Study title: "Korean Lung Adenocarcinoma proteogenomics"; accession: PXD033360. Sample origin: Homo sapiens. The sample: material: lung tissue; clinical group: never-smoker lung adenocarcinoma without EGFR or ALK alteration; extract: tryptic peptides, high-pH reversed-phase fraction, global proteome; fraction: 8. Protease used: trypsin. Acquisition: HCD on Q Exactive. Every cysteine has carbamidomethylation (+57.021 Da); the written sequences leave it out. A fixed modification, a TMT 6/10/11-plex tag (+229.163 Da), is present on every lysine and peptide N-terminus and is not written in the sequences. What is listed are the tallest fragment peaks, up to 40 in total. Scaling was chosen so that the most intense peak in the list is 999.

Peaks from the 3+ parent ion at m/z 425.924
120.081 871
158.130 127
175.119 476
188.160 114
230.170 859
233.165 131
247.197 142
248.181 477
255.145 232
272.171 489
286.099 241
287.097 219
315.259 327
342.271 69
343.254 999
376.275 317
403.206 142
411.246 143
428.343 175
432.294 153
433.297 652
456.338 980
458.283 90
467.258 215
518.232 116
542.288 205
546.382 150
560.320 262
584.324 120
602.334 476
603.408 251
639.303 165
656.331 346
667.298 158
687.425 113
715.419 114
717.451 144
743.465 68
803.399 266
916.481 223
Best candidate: ILFNMRPR [secure, 99%]
Modified residues: only the fixed ones | Molecular formula: C55[13C]4H99N16[15N]O12S | Theoretical neutral mass: 1274.7484 Da | Intensity explained: 61% | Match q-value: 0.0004 | Organism: Homo sapiens | Precursor neutral mass: 1274.750 Da | Residues whose order the peaks leave open: M5-R6
Peak assignments:
* 175.119 = y1
* 272.171 = y2
* 467.258 = y7^2+
* 343.254 = b1
* 456.338 = b2
* 603.408 = b3
* 717.451 = b4
* 255.145 = y2-NH3
* 411.246 = y3-NH3
* 542.288 = y4-NH3
* 656.331 = y5-NH3
* 803.399 = y6-NH3
* 916.481 = y7-NH3
* 315.259 = a1
* 428.343 = a2
* 120.081 = F immonium
* 230.170 = cleaved tag